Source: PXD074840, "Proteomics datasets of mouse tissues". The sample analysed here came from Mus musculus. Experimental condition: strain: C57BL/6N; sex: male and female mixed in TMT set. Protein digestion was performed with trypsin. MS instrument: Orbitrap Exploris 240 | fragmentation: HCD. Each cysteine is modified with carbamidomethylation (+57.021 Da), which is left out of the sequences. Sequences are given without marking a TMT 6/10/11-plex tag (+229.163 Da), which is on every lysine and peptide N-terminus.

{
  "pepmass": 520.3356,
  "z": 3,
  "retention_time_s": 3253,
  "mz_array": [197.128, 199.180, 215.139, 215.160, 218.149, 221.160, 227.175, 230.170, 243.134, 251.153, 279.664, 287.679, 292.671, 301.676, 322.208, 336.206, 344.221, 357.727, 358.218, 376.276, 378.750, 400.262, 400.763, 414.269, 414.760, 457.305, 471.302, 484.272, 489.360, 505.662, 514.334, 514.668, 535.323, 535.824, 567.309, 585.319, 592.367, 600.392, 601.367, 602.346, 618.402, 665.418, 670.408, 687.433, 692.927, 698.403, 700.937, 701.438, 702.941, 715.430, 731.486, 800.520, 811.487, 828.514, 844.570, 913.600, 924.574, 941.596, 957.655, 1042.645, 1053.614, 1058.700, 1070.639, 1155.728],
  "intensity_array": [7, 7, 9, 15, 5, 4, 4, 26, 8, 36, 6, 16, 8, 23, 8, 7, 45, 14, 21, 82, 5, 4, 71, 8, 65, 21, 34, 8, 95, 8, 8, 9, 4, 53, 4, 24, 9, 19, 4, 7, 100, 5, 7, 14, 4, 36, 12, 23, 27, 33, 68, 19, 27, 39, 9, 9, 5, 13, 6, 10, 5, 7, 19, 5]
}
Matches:
#1 SRELLLELK (prob. 0.60)
#2 SRLELLELK (prob. 0.15)
The order of two neighbouring residues is in doubt.
Observed mass: 1557.985 Da
Assignments, taking the likeliest candidate:
376.276  y1
489.360  y2
618.402  y3
731.486  y4
844.570  y5
957.655  y6
602.346  b3
301.676  b3^2+
715.430  b4
358.218  b4^2+
828.514  b5
414.760  b5^2+
941.596  b6
471.302  b6^2+
1070.639  b7
535.824  b7^2+
592.367  b8^2+
600.392  y3-H2O
585.319  b3-NH3
292.671  b3-H2O^2+
698.403  b4-NH3
811.487  b5-NH3
924.574  b6-NH3
1053.614  b7-NH3
687.433  a4
800.520  a5
913.600  a6
1042.645  a7
514.334  p-H2O^3+
199.180  LL-CO internal
215.139  EL-CO internal
227.175  LL internal
243.134  EL internal
230.170  whole tag
514.668  p-H2O^3+ M+1